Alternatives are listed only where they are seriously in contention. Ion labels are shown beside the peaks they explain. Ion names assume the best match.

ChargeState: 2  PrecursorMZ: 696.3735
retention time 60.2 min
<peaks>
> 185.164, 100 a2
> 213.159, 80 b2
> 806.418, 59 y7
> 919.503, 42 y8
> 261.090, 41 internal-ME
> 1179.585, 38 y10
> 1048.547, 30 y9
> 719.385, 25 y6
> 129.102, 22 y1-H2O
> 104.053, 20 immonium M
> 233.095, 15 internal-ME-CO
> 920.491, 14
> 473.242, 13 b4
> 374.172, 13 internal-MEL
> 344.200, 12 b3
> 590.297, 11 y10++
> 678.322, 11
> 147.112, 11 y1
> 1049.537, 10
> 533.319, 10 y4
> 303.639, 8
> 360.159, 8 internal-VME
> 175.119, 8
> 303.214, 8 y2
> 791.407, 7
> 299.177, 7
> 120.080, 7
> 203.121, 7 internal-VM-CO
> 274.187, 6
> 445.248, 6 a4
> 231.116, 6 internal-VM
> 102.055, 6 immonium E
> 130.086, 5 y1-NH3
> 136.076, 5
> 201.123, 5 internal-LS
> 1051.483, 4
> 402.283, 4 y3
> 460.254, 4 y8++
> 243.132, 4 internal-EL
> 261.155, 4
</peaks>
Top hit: LVMELSGEMVRK [0.99]
Mods: none; Chemical formula: C59H106N16O18S2; Calculated mass: 1390.7312 Da; Precursor mass error: +0.9 ppm; Share of listed intensity explained: 87%; Source protein: NADH dehydrogenase [ubiquinone] iron-sulfur protein 2, mitochondrial (NDUFS2, O75306); Protein positions: 97-108; Residues whose order the peaks leave open: L1-V2, G7-E8

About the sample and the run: The study's record names Caenorhabditis elegans and Homo sapiens. For digestion, trypsin was used. For these measurements the instrument was Q Exactive HF and fragmentation was done by HCD.